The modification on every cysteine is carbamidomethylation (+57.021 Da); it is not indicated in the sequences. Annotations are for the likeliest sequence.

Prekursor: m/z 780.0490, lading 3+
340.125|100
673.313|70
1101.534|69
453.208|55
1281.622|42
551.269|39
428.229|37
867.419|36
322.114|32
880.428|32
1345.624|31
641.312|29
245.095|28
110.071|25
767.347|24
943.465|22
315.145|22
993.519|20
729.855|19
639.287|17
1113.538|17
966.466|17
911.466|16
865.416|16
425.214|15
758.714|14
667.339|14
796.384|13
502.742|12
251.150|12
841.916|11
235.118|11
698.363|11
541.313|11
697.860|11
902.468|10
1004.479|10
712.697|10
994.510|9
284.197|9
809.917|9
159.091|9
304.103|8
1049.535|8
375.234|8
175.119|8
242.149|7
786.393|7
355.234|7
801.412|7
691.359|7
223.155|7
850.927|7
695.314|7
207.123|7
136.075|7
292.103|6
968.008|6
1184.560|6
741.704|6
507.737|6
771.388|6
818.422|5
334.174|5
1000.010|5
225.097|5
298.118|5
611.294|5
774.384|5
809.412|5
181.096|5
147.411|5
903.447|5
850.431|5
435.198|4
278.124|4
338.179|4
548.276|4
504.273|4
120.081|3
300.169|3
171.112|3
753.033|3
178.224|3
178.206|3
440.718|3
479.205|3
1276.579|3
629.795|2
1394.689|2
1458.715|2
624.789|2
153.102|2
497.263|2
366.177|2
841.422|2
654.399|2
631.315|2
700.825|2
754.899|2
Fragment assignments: 175.12 y1, 375.23 y3, 504.27 y4, 667.34 y5, 334.17 y5^2, 796.38 y6, 867.42 y7, 1004.48 y8, 502.74 y8^2, 1101.53 y9, 551.27 y9^2, 624.79 y10^2, 1345.62 y11, 673.31 y11^2, 1458.72 y12, 729.86 y12^2, 786.39 y13^2, 850.43 y14^2, 943.47 y15^2, 1000.01 y16^2, 712.70 y17^3, 741.70 y18^3, 340.13 b3, 453.21 b4, 639.29 b5, 767.35 b6, 880.43 b7, 440.72 b7^2, 993.52 b8, 497.26 b8^2, 1184.56 y10-CH4SO, 1281.62 y11-CH4SO, 641.31 y11-CH4SO^2, 1394.69 y12-CH4SO, 697.86 y12-CH4SO^2, 818.42 y14-CH4SO^2, 841.42 y14-H2O^2, 841.92 y14-NH3^2, 911.47 y15-CH4SO^2, 968.01 y16-CH4SO^2, 322.11 b3-H2O, 435.20 b4-H2O, 425.21 a4, 611.29 a5, 758.71 precursor-CH4SO^3, 207.12 int. PH-CO, 223.16 int. HL-CO, 225.10 int. SH, 235.12 int. PH, 242.15 int. QL, 245.10 int. PM(+15.99), 251.15 int. HL, 300.17 int. LW, 315.15 int. WQ, 338.18 int. SHL, 355.23 int. QLL, 428.23 int. LWQ, 479.21 int. PM(+15.99)PH, 541.31 int. LWQL, 110.07 immonium H, 136.08 immonium Y, 159.09 immonium W, 698.36 y12-CH4SO^2 M+1, 850.93 y14^2 M+1, 994.51 b8 M+1
Peptide candidates:
- DSHLWQLLPM(+15.99)PHAEYEVTR	99%
PTMs: oxidation on M10
Formula: C105H156N28O31S
Mass error: +1.7 ppm
Backbone bonds with an ion: 17 of 18
Neutral mass: 2337.125 Da
Stretches of unproven order: V17-T18

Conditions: The sample: run type: standard; material: synthetic tryptic peptide pool. For these measurements the instrument was Orbitrap Fusion ETD and fragmentation was done by HCD. No biological sample was used; the peptides were synthesised.